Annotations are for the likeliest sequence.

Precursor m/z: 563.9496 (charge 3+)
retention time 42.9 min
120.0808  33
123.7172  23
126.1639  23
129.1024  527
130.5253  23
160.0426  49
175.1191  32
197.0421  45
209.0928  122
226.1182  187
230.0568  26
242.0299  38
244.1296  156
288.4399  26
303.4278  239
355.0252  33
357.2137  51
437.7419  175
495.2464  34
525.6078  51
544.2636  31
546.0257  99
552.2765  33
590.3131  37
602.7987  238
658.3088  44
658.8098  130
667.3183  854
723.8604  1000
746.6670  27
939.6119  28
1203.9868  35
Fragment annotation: 175.1191 (y1) | 590.3131 (y5) | 437.7419 (y7^2) | 495.2464 (y8^2) | 552.2765 (y9^2) | 602.7987 (y10^2) | 667.3183 (y11^2) | 723.8604 (y12^2) | 525.6078 (y13^3) | 244.1296 (b2) | 357.2137 (b3) | 658.3088 (y11-H2O^2) | 658.8098 (y11-NH3^2) | 226.1182 (b2-H2O)
First choice: DKIETNDRQLAC(cam)AR, very strong
Modified residues: carbamidomethylation on C12; Calculated mass: 1688.8264 Da; Mass error: +0.3 ppm; Intensity explained: 68%; Backbone bonds with an ion: 9 of 13; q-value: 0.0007; From protein: RNA-splicing ligase RtcB homolog (Dvir\GJ18257, B4M963); Residues: 285-298; Taxon: Drosophila virilis

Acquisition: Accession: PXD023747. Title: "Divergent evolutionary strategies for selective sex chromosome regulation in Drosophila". The sample derives from Drosophila virilis. Conditions of this sample: treatment: FLAG pull-down of MSL2vir-FLAG; extract: anti-FLAG affinity purification, on-bead tryptic digest. Protein digestion was performed with trypsin. MS/MS on Q Exactive HF, fragmentation by HCD.